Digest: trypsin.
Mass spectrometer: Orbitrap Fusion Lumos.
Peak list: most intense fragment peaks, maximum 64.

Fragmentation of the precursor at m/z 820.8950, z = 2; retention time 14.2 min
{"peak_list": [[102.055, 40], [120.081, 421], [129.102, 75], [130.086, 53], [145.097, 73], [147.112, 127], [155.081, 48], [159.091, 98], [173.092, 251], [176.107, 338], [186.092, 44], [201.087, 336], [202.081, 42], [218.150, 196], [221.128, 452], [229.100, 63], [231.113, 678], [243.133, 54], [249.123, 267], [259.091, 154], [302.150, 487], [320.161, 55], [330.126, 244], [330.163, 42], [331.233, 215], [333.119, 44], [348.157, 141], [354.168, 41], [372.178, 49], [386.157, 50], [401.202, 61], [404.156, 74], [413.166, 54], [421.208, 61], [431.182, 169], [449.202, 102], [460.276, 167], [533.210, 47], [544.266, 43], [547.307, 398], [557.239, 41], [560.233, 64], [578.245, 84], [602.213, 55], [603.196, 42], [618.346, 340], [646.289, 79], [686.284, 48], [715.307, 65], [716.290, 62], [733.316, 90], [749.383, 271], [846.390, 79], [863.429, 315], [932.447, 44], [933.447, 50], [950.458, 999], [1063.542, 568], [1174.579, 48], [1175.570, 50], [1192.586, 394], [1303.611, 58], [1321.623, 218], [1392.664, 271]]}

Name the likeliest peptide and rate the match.
FTAEELSNMASELAK [confident, 99%]

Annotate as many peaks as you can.
y(1) (147.112), y(2) (218.150), y(3) (331.233), y(4) (460.276), y(5) (547.307), y(6) (618.346), y(7) (749.383), y(8) (863.429), y(9) (950.458), y(10) (1063.542), y(11) (1192.586), y(12) (1321.623), y(13) (1392.664), b(2) (249.123), b(3) (320.161), b(4) (449.202), b(5) (578.245), y(1)-H2O (129.102), y(1)-NH3 (130.086), y(9)-H2O (932.447), y(11)-H2O (1174.579), y(12)-H2O (1303.611), b(2)-H2O (231.113), b(3)-H2O (302.150), b(5)-H2O (560.233), a(2) (221.128), a(4) (421.208), TA-CO internal (145.097), TA-H2O internal (155.081), TA internal (173.092), AE internal (201.087), SN internal (202.081), EL internal (243.133), EE internal (259.091), AEE internal (330.126), ELS internal (330.163), EEL-H2O internal (354.168), EEL internal (372.178), ASEL internal (401.202), SNMA internal (404.156), E immonium (102.055), F immonium (120.081), y(9)-H2O M+1 (933.447)